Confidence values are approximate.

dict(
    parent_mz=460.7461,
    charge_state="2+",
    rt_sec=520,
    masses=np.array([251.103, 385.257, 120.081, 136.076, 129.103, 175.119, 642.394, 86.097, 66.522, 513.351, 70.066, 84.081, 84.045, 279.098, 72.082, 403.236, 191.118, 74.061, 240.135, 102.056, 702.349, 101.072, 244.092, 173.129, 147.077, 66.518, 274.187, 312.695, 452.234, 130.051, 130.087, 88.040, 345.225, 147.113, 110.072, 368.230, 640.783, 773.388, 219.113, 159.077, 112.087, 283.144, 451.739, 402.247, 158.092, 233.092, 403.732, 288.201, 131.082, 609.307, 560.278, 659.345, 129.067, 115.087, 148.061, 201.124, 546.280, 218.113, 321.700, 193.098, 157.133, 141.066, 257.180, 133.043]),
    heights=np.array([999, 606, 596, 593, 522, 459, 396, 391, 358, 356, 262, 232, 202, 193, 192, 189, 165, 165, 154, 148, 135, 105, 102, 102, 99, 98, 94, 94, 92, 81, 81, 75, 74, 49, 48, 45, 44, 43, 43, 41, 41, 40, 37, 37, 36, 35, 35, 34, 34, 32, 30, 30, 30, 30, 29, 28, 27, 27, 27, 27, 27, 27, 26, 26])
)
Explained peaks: y1 (175.119), y2 (288.201), y3 (385.257), y4 (513.351), y4++ (257.180), y5 (642.394), y5++ (321.700), y6++ (403.236), b2 (279.098), y1-NH3 (158.092), y3-NH3 (368.230), y5-H2O++ (312.695), a1 (88.040), a2 (251.103), parent-H2O++ (451.739), parent-NH3++ (452.234), imm P (70.066), imm E-H2O (84.045), imm K-NH3 (84.081), imm L/I (86.097), imm E (102.056), imm R-NH3 (112.087), imm Y (136.076)
Candidate: DYEKPLR
How sure: 99%
Molecular formula: C41H65N11O13
Calculated mass: 919.4763 Da
Precursor mass error: +1.4 ppm
Intensity explained: 58%
Taxon: Myxococcus xanthus
Residues the ladder does not order: none

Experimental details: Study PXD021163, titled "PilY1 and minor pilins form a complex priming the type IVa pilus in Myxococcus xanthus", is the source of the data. The sample was sourced from Myxococcus xanthus DK 1622. Conditions of this sample: strain: DK1622 derivative. For digestion, trypsin was used. The mass spectrometer used for acquisition was Q Exactive.